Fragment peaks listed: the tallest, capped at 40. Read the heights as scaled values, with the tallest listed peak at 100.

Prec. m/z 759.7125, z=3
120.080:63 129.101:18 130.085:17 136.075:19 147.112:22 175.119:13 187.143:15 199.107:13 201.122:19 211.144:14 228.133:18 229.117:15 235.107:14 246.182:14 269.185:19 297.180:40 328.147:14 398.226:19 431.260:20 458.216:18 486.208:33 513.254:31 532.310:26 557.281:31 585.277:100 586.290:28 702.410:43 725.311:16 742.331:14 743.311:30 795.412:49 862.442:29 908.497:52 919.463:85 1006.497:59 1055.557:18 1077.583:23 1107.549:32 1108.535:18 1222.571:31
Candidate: FSNHVPLLFDTSGC[+57.0215]GLTNAVK 0.99
Molecular formula: C101H157N27O31S | Mass error: -4.5 ppm | Explained intensity: 68% | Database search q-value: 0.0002 | Observed mass: 2276.116 Da | Residues the ladder does not order: F1-S2, N3-H4, P6-L7, G15-L16, N18-A19
Matched peaks:
120.080 immonium F
129.101 y1-H2O
130.085 y1-NH3
147.112 y1
211.144 int(PL)
235.107 b2
246.182 y2
431.260 y4
458.216 a4
486.208 b4
532.310 y5
557.281 a5
585.277 b5
702.410 y7
795.412 b7
862.442 y8
908.497 b8
919.463 y9
1006.497 y10
1055.557 b9
1107.549 y11
1222.571 y12

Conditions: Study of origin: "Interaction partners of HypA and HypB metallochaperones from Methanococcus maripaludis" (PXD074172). Sample from Methanococcus maripaludis. The protease used was trypsin. Acquisition instrument: Orbitrap Fusion Lumos.